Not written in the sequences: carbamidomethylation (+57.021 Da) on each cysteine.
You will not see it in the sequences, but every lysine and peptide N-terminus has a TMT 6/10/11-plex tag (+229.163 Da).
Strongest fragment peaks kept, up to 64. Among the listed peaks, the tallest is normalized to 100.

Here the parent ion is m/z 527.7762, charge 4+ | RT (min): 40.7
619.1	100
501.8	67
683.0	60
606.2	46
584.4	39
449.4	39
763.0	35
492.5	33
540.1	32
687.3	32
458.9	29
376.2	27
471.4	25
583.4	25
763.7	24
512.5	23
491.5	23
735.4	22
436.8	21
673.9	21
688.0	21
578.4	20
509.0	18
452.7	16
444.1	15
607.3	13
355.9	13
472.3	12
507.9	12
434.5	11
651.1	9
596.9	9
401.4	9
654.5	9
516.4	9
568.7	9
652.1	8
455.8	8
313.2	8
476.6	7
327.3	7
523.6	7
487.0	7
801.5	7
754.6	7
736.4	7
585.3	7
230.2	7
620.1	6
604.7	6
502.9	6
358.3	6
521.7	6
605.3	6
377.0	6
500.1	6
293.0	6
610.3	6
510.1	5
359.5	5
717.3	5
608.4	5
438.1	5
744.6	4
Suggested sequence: none found

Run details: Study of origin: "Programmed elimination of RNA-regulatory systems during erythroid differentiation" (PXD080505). Species listed for the study: Homo sapiens and Mus musculus. Sample conditions: material: sorted blood reticulocytes; method: TMT multiplexed, SPS-MS3 with FAIMS; fraction: BPRP fraction 06. Digestion protease: trypsin. For these spectra the fragmentation method was CID. Fragment m/z values are accurate only to about 0.5.